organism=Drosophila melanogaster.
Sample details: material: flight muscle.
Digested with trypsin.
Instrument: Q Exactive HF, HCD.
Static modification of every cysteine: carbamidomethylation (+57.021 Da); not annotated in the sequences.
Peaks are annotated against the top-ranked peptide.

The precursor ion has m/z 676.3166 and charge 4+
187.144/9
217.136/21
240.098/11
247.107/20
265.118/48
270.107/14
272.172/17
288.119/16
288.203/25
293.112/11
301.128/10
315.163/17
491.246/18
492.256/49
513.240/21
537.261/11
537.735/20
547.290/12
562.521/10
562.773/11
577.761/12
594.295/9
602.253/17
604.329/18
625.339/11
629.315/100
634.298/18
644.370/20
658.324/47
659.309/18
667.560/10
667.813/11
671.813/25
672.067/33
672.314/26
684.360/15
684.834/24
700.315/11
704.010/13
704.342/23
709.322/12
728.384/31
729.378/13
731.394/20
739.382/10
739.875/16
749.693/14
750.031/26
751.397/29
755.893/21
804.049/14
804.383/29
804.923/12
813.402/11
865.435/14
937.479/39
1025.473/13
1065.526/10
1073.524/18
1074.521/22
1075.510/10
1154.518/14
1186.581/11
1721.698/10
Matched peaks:
272.172 y2 +PR
492.256 y4 +GY
629.315 y5 +H
315.163 y5 2+
728.384 y6 +V
865.435 y7 +H
1025.473 y8 +C
513.240 y8 2+
1154.518 y9 +E
577.761 y9 2+
634.298 y10 2+ +I
684.834 y11 2+ +T
704.010 y17 3+
749.693 y18 3+ +H
562.521 y18 4+
804.049 y19 3+ +Y
293.112 b2 +EY
288.119 b4-H2O 2+
537.735 b8-H2O 2+
602.253 b9-H2O 2+
709.322 b11-H2O 2+
265.118 a2
671.813 p-H2O 4+
301.128 int(YH)
562.773 y18 4+ isotope
672.067 p-H2O 4+ isotope
672.314 p-H2O 4+ 2nd isotope
704.342 y17 3+ isotope
750.031 y18 3+ isotope
804.383 y19 3+ isotope
Candidate: EYYHLRDDELTIECHVHGYPR
Conf.: confident, 99%
PTMs: only the fixed ones | Chemical formula: C119H172N34O37S | Error: +1.1 ppm | Backbone bonds with an ion: 12 of 20 | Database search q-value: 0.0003 | Protein: Stretchin-Mlck, isoform R (Strn-Mlck, A1ZA73) | Protein positions: 562-582 | Species: Drosophila melanogaster | Neutral mass: 2701.237 Da